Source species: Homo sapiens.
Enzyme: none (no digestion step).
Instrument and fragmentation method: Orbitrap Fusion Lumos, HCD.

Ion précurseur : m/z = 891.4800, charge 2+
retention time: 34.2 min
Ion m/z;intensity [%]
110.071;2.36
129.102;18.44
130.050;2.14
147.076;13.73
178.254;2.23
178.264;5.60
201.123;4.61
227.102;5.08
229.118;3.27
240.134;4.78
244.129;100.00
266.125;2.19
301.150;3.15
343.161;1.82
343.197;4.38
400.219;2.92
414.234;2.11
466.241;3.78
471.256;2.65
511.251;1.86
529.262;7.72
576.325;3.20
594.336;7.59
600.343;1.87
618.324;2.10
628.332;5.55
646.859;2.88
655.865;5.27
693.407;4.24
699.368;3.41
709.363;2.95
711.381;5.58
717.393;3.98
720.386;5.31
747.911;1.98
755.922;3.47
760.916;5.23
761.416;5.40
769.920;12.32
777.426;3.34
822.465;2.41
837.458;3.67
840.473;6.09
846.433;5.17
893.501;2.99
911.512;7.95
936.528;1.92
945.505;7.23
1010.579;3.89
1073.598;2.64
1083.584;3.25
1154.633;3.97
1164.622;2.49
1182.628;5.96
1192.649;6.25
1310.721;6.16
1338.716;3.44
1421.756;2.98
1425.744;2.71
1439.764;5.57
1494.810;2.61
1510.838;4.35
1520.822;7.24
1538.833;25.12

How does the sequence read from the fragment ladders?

The neutral mass calculated from the precursor m/z 891.4800 and charge 2+ is 1780.945 Da.

y series, C-terminal residue first, counted from water plus a proton (19.018):
y1 147.076: +128.058 = Q
y2 244.129: +97.053 = P
y3 343.197: +99.068 = V
y? 709.363: +366.166 = a stretch of undetermined residues
y? 837.458: +128.095 = K
y? 936.528: +99.070 = V
y? 1154.633: +218.105 = a gap, perhaps A + F
y? 1425.744: +271.111 = a gap, perhaps D + R
How far from the last y ion to MH+? 356.21 = a stretch of undetermined residues

b series, reading in from the N-terminus, initial value a proton (1.007):
b2 229.118: +228.111 = a gap, perhaps D + L/I, or E + V, or M + P
b4 414.234: +185.116 = a gap, perhaps G + K
b5 529.262: +115.028 = D
b6 628.332: +99.070 = V
b7 699.368: +71.036 = A
b8 846.433: +147.065 = F
b9 945.505: +99.072 = V
b10 1073.598: +128.093 = K
b12 1338.716: +265.118 = a gap, perhaps H + Q
b13 1439.764: +101.048 = T
b14 1538.833: +99.069 = V
The whole peptide (MH+ - H2O) lies 225.11 above the last b ion, matching a gap, perhaps P + Q

The complement of y 1425.744 lies 128.10 from b 229.118: K
The complement of y 1425.744 lies 57.02 from b 414.234: G

The steps fix [228.111 Da]KGDVAFVK[265.118 Da]TVPQ, where a mass stands for residues that they leave open.

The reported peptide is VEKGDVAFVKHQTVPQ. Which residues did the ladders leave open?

VE accounts for the 228.111 gap (calc. 228.111).
HQ accounts for the 265.118 gap (calc. 265.117).
Peptide mass: 1780.947 Da (calculated).

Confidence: 0.99
Ions assigned:
ion	m/z
y2+	244.129
b14+	1538.833
y1+	147.076
b14++	769.920
b5+	529.262
b14-H2O+	1520.822
b9+	945.505
b11-H2O+	1192.649
a12+	1310.721
b13-H2O++	711.381
b13+	1439.764
b6+	628.332
b14-H2O++ 13C	761.416
b13++	720.386
b14-H2O++	760.916
b8+	846.433
y2-NH3+	227.102
a2+	201.123
y3+	343.197
a14+	1510.838
y10+	1154.633
internal HQTV	466.241
y7+	837.458
b12+	1338.716
b7+	699.368
y14++	777.426
b2+	229.118
internal KGD	301.150
b13-H2O+	1421.756
y6+	709.363
internal KGDV	400.219
y13+	1425.744
b10+	1073.598
immonium H	110.071
internal HQ	266.125
y1-NH3+	130.050
b4+	414.234
y8+	936.528
b5-H2O+	511.251
internal GDVA	343.161